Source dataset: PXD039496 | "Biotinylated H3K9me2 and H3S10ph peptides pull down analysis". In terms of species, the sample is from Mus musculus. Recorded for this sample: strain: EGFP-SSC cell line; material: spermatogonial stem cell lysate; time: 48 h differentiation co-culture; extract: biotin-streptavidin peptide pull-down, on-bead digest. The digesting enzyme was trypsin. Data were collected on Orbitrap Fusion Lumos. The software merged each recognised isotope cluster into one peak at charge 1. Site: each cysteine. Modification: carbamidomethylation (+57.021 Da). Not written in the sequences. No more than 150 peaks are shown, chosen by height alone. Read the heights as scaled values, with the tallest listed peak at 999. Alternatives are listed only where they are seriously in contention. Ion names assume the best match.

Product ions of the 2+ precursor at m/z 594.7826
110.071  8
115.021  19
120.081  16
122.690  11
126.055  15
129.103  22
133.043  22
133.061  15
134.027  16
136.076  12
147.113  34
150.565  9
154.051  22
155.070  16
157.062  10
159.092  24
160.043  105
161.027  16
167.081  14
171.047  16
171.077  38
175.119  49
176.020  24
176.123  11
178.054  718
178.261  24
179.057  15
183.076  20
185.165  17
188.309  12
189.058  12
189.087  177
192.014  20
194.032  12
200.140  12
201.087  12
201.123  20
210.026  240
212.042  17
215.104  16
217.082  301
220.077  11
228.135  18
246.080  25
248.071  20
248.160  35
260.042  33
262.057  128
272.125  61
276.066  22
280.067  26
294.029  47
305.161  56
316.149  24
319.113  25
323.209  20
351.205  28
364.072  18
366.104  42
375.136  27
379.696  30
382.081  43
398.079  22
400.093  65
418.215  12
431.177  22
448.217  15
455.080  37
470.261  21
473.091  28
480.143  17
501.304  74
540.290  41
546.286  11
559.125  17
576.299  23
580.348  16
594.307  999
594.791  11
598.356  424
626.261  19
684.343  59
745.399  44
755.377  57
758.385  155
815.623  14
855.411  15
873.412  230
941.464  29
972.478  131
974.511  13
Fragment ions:
y(1) +K	147.113
y(2) +T	248.160
y(5) +PGV	501.304
y(6) +P	598.356
y(7) +C	758.385
y(7)(2+)	379.696
y(8) +D	873.412
y(9) +V	972.478
b(2) +SE	217.082
b(3) +V	316.149
b(4) +D	431.177
y(1)-H2O	129.103
y(6)-H2O	580.348
y(8)-H2O	855.411
a(2)	189.087
int PPGV	351.205
immonium C(cam)	133.043
Suggested sequence: SEVDCPPGVTK (99%)
Modified residues: only the fixed ones; Calculated monoisotopic mass: 1187.5492 Da; Share of listed intensity explained: 31%; Backbone bonds with an ion: 7 of 10; Protein match: Tudor domain-containing protein 1 (Tdrd1, Q99MV1); Residues the ladder does not order: S1-E2, P7-V9